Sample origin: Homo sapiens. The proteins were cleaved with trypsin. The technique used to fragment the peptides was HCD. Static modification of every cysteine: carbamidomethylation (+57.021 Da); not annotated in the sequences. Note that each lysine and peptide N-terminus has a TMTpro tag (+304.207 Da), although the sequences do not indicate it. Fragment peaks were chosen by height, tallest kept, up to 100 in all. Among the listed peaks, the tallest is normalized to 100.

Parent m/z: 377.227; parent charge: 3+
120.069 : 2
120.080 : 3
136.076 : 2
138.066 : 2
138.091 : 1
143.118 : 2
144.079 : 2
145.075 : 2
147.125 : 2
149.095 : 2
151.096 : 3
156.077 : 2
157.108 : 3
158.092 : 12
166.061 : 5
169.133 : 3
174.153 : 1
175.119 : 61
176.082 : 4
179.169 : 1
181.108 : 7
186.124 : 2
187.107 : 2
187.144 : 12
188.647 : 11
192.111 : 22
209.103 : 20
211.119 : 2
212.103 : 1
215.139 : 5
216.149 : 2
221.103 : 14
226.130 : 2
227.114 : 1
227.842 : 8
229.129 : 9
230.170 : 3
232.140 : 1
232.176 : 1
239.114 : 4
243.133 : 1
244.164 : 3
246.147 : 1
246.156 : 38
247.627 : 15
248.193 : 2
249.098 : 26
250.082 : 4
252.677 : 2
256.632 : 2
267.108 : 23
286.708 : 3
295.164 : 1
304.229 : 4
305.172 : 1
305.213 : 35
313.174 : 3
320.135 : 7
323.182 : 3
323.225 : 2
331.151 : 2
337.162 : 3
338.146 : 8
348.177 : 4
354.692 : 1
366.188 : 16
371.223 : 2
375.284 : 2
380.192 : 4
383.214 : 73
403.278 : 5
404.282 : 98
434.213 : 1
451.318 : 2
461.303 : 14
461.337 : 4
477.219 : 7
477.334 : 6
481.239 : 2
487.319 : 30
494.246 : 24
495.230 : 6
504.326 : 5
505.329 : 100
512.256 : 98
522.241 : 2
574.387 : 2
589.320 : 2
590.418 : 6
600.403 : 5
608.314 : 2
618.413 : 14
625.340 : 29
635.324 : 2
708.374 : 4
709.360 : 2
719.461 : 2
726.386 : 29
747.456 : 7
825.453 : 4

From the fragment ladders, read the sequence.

The precursor is at m/z 377.227, its charge is 3+, and its neutral mass is 1128.659 Da.

y-ion ladder, read starting at the C-terminus, from H2O plus a proton (19.018):
y1 175.119: +156.101 = R
y2 246.156: +71.037 = A
y3 383.214: +137.058 = H
y4 512.256: +129.042 = E
y5 625.340: +113.084 = L/I
y6 726.386: +101.046 = T
From: last y ion; to: whole peptide (MH+); difference: 403.28 = V with the terminal +304.21

b ladder as read from the N-terminus, with a proton (1.007) as the base:
b1 404.282: +403.275 = V with the terminal +304.21
b2 505.329: +101.047 = T
b3 618.413: +113.084 = L/I
b4 747.456: +129.043 = E
From the final b ion to the whole peptide (MH+ minus water): 364.20 = unidentified residues

Matched peptide: VTIEHAR. Calculated mass: 1128.658 Da. The ladders do not distinguish L from I.

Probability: 99%
Ion assignments: [(157.108, "y1-H2O"), (158.092, "y1-NH3"), (175.119, "y1"), (181.108, "int HA-CO"), (187.144, "int TI-CO"), (192.111, "y3^2"), (209.103, "int HA"), (215.139, "int TI"), (229.129, "y2-NH3"), (239.114, "int EH-CO"), (243.133, "int IE"), (246.156, "y2"), (247.627, "y4-H2O^2"), (249.098, "int EH-H2O"), (256.632, "y4^2"), (267.108, "int EH"), (305.213, "whole tag"), (313.174, "y5^2"), (320.135, "int EHA-H2O"), (338.146, "int EHA"), (354.692, "y6-H2O^2"), (366.188, "y3-NH3"), (371.223, "precursor-H2O^3"), (380.192, "int IEH"), (383.214, "y3"), (404.282, "b1"), (477.334, "a2"), (481.239, "int TIEH"), (487.319, "b2-H2O"), (494.246, "y4-H2O"), (495.230, "y4-NH3"), (505.329, "b2"), (512.256, "y4"), (590.418, "a3"), (600.403, "b3-H2O"), (608.314, "y5-NH3"), (618.413, "b3"), (625.340, "y5"), (708.374, "y6-H2O"), (709.360, "y6-NH3"), (719.461, "a4"), (726.386, "y6"), (747.456, "b4")]